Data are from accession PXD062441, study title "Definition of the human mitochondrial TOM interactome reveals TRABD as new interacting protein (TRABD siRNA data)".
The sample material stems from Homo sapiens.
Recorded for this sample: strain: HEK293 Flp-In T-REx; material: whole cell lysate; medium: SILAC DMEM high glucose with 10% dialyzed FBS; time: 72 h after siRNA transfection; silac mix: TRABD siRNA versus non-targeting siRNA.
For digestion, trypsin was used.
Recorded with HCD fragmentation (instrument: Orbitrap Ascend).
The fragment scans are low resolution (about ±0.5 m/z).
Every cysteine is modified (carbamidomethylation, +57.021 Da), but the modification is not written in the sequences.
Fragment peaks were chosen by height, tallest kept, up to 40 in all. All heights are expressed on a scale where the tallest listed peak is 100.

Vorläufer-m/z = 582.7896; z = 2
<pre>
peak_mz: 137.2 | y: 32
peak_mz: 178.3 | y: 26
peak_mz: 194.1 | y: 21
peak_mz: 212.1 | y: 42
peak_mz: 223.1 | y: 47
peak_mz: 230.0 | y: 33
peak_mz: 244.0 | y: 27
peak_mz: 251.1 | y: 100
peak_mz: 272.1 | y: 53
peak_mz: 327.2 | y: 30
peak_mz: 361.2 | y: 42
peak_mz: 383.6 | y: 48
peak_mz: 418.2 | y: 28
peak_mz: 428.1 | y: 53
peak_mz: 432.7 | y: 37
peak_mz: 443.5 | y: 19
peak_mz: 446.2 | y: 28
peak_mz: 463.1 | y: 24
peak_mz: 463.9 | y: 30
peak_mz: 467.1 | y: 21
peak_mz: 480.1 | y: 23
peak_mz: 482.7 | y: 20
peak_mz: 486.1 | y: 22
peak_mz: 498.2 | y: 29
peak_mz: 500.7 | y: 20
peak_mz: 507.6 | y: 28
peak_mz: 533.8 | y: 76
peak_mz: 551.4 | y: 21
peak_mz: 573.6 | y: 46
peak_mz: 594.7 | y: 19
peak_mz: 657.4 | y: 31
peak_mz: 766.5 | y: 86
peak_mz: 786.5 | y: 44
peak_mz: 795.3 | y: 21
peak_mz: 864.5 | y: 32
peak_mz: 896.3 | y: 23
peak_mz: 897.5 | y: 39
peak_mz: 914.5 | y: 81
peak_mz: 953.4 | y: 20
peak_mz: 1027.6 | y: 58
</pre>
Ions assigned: 137.2 (y1-H2O) | 194.1 (y2-H2O) | 212.1 (y2) | 223.1 (a2) | 251.1 (b2) | 327.2 (y3) | 361.2 (b3-H2O) | 428.1 (y4) | 551.4 (a5) | 573.6 (precursor-H2O 2+) | 657.4 (y7) | 786.5 (y8) | 896.3 (y9-H2O) | 914.5 (y9) | 953.4 (b9) | 1027.6 (y10)
Peptide candidates:
1. HLQEASATDGK(+8.01) | very strong, 99%
Molecular formula: C41[13C]6H77N13[15N]2O19
Monoisotopic mass: 1163.5662 Da
Error: -1.3 ppm
Explained intensity: 47%
Bond coverage: 7 of 10
From protein: Protein GPR107 (GPR107, Q5VW38)
Position in protein: 425-435
Organism: Homo sapiens
Measured neutral mass: 1163.565 Da